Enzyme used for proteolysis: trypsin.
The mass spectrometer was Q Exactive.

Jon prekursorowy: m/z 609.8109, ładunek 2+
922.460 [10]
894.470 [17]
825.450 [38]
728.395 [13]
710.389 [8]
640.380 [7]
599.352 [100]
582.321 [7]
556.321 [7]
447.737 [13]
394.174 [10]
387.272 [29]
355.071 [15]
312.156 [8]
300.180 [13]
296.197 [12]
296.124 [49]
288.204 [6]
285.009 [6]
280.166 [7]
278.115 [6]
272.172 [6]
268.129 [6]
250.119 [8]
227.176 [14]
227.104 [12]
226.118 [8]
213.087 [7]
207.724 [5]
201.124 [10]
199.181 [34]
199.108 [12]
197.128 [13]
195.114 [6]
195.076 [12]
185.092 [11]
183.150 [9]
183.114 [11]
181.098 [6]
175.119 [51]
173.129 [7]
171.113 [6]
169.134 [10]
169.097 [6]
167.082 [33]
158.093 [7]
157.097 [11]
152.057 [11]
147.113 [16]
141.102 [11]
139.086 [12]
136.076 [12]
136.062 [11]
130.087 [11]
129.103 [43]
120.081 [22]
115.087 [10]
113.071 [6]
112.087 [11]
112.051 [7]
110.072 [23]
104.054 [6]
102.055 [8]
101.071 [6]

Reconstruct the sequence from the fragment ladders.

Precursor: m/z 609.8109; charge: 2+; neutral mass: 1217.607 Da.

y series, C-terminal end first, starting from the mass of water plus a proton (19.018):
y1 175.119: +156.101 = R
y2 288.204: +113.085 = L/I
y3 387.272: +99.068 = V
y5 599.352: +212.080 = a mass that would fit D + P
y6 728.395: +129.043 = E
y7 825.450: +97.055 = P
Last y ion to whole peptide (MH+): 393.16 = residues not identified by this step

b ions: N-terminus first, starting mass one proton (1.007):
b2 227.176: +226.169 = maybe L/I + L/I
b3 394.174: +166.998 = S(+79.97)

Result: [gap 226.169]S[Phospho]PE[gap 212.080]VLR, incomplete where a mass is shown. Mass does not tell L from I, so L stands for either.

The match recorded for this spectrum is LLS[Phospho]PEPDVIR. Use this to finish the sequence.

LL accounts for the 226.169 gap (calc. 226.168).
PD accounts for the 212.080 gap (calc. 212.080).
The peptide's calculated mass is 1217.606 Da.

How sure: very strong, 99%
What each peak is:
- 102.055: Imm-E
- 112.087: Imm-R-NH3
- 158.093: y1-NH3
- 175.119: y1
- 185.092: int(PD-CO)
- 199.108: int(PE-CO)
- 199.181: a2
- 213.087: int(PD)
- 227.104: int(PE)
- 227.176: b2
- 288.204: y2
- 296.197: b3-H3PO4
- 300.180: y5^2
- 312.156: int(PDV)
- 387.272: y3
- 394.174: b3
- 447.737: y8-H3PO4^2
- 582.321: y5-NH3
- 599.352: y5
- 710.389: y6-H2O
- 728.395: y6
- 825.450: y7
- 894.470: y8-H3PO4